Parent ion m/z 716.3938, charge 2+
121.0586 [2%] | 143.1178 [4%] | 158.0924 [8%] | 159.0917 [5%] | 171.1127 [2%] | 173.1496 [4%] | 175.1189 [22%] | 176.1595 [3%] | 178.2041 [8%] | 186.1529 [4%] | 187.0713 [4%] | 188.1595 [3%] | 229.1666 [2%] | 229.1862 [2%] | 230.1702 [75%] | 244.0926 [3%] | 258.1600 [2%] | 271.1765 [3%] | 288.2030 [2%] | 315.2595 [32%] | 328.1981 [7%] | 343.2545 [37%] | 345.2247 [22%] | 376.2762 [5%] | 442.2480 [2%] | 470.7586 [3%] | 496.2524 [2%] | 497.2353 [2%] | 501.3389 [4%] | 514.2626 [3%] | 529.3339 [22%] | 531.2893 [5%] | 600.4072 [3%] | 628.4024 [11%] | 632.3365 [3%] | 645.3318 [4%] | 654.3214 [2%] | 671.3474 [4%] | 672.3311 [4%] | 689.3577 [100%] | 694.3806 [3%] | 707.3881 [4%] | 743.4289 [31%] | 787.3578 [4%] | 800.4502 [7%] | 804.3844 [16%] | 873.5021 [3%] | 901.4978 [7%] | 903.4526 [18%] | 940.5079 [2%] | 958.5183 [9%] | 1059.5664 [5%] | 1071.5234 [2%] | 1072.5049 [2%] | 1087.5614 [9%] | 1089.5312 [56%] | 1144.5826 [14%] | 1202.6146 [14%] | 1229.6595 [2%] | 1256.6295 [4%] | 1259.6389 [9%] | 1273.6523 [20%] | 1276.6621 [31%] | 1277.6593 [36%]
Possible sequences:
- [TMT6plex]-IWVDGTGEGLR (confidence 0.99)
PTMs: a TMT 6/10/11-plex tag on the N-terminus; Matched intensity: 78%; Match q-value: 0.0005; From protein: Glutamine synthetase (Glul, P15105); Protein positions: 31-41; Species: Mus musculus; Measured neutral mass: 1430.773 Da; Specificity: one end was not made by the enzyme; Order not fixed by the main ion series: none
Annotation:
121.0586 [2%] = ? | 143.1178 [4%] = int(GL-CO) | 158.0924 [8%] = y1-NH3 | 159.0917 [5%] = immonium W | 171.1127 [2%] = int(GL) | 173.1496 [4%] = ? | 175.1189 [22%] = y1 | 176.1595 [3%] = ? | 178.2041 [8%] = ? | 186.1529 [4%] = ? | 187.0713 [4%] = int(GE) | 188.1595 [3%] = ? | 229.1666 [2%] = ? | 229.1862 [2%] = ? | 230.1702 [75%] = intact tag | 244.0926 [3%] = int(GEG) | 258.1600 [2%] = ? | 271.1765 [3%] = y2-NH3 | 288.2030 [2%] = y2 | 315.2595 [32%] = a1 | 328.1981 [7%] = y3-NH3 | 343.2545 [37%] = b1 | 345.2247 [22%] = y3 | 376.2762 [5%] = ? | 442.2480 [2%] = ? | 470.7586 [3%] = ? | 496.2524 [2%] = ? | 497.2353 [2%] = ? | 501.3389 [4%] = a2 | 514.2626 [3%] = y5-NH3 | 529.3339 [22%] = b2 | 531.2893 [5%] = y5 | 600.4072 [3%] = a3 | 628.4024 [11%] = b3 | 632.3365 [3%] = y6 | 645.3318 [4%] = ? | 654.3214 [2%] = ? | 671.3474 [4%] = y7-H2O | 672.3311 [4%] = y7-NH3 | 689.3577 [100%] = y7 | 694.3806 [3%] = ? | 707.3881 [4%] = p-H2O++ | 743.4289 [31%] = b4 | 787.3578 [4%] = y8-NH3 | 800.4502 [7%] = b5 | 804.3844 [16%] = y8 | 873.5021 [3%] = a6 | 901.4978 [7%] = b6 | 903.4526 [18%] = y9 | 940.5079 [2%] = b7-H2O | 958.5183 [9%] = b7 | 1059.5664 [5%] = a8 | 1071.5234 [2%] = y10-H2O | 1072.5049 [2%] = y10-NH3 | 1087.5614 [9%] = b8 | 1089.5312 [56%] = y10 | 1144.5826 [14%] = b9 | 1202.6146 [14%] = ? | 1229.6595 [2%] = ? | 1256.6295 [4%] = ? | 1259.6389 [9%] = ? | 1273.6523 [20%] = ? | 1276.6621 [31%] = ? | 1277.6593 [36%] = ?

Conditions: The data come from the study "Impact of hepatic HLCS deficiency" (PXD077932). Species sampled: Mus musculus. Sample details: run type: fraction series; material: liver; genotype: Hlcs floxed; time: 24 h fasted; tmt mix: eGFP-injected control and iCre-injected Hlcs liver knockout; fraction: 4. The sample was digested using trypsin. MS2 spectra: HCD, acquired on Orbitrap Fusion Lumos.